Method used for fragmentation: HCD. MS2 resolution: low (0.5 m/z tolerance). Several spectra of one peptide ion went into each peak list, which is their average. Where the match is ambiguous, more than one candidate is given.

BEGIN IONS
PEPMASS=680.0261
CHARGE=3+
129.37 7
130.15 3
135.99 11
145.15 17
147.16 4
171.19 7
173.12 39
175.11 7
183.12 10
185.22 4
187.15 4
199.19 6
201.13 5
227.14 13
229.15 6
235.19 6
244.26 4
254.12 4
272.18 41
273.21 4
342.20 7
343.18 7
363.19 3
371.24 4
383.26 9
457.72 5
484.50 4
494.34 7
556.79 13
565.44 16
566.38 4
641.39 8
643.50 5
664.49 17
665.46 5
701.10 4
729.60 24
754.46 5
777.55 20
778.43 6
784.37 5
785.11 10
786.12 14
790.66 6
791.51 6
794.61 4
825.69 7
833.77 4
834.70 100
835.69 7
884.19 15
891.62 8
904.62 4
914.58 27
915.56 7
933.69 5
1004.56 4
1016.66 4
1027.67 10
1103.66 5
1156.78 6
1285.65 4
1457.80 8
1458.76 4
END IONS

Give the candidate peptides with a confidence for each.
{"TAVVPLGDEELHLVAMTSR": "99%"}

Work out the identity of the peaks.
a2+ = 145.15; b2+ = 173.12; y1+ = 175.11; b3+ = 272.18; y3+ = 363.19; b4+ = 371.24; y4+ = 494.34; y15+++ = 556.79; y5+ = 565.44; y5+ M+1 = 566.38; y11++ = 643.50; y6+ = 664.49; y6+ M+1 = 665.46; y12++ = 701.10; y13++ = 729.60; y7+ = 777.55; y7+ M+1 = 778.43; y14++ = 786.12; y15++ = 834.70; y16++ = 884.19; y8+ = 914.58; y8+ M+1 = 915.56; y17++ = 933.69; y9+ = 1027.67; y10+ = 1156.78; y11+ = 1285.65; y13+ = 1457.80; y13+ M+1 = 1458.76

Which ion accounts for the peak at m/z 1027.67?
m/z 1027.67, ion y9+, the last 9 residues (LHLVAMTSR), charge 1+.

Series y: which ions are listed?
y1, y3, y4, y5, y6, y7, y8, y9, y10, y11, y12, y13, y14, y15, y16 and y17.

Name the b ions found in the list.
b2, b3 and b4.

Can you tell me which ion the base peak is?
That peak, m/z 834.70, is y15++: the last 15 residues (PLGDEELHLVAMTSR), charge 2+.